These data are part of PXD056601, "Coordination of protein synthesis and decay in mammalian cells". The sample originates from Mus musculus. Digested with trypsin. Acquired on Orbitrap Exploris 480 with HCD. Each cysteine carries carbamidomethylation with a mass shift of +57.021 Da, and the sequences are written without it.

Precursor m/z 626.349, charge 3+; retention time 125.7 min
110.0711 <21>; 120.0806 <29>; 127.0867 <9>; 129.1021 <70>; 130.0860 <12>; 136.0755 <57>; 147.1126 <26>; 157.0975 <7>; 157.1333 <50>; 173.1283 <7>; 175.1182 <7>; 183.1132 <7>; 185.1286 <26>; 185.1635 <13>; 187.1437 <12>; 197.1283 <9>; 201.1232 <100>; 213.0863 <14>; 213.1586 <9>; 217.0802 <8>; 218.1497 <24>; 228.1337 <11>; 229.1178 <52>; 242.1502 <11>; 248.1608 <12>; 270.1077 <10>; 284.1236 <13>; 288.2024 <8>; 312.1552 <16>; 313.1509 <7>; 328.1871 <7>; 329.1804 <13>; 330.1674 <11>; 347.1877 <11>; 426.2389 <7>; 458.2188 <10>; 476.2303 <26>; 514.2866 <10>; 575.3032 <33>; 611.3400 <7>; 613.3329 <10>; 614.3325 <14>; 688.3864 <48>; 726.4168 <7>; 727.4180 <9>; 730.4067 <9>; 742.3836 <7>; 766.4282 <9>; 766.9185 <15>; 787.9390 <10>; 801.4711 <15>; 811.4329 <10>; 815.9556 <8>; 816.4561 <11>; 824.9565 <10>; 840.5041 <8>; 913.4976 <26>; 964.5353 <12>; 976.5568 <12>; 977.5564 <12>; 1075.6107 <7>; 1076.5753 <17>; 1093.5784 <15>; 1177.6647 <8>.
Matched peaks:
ion	m/z
y1	147.1126
y2	218.1497
y4	476.2303
y5	575.3032
y6	688.3864
y7	801.4711
y8	964.5353
y9	1093.5784
y10^2	611.3400
y14^2	824.9565
b2	229.1178
b3	328.1871
b8	913.4976
y1-H2O	129.1021
y1-NH3	130.0860
y3-H2O	329.1804
y3-NH3	330.1674
y13-H2O^2	766.4282
y13-NH3^2	766.9185
y14-H2O^2	815.9556
a2	201.1232
int. LV-CO	185.1635
int. LV	213.1586
int. VQ	228.1337
Y immonium	136.0755
y14-H2O^2 13C	816.4561
Rank 1: DLVQSLKEYILVEEAK (0.99)
PTMs: none; Formula: C85H141N19O28; Monoisotopic mass: 1876.0193 Da; Intensity explained: 58%; Cleavages seen: 11 of 15; Source protein: Prolyl 4-hydroxylase subunit alpha-2 (P4ha2, Q60716); Residues: 41-56; Precursor neutral mass: 1876.025 Da; Order taken from the database: D1-L2, Q4-L6
Probable second peptide in the scan: ALLDTLQLGPDALTVHLIHEVTK, charge 4, m/z 625.11; its peaks: b2 185.1286, y2 248.1608, b5 514.2866, y5 613.3329, y6 726.4168, y8 976.5568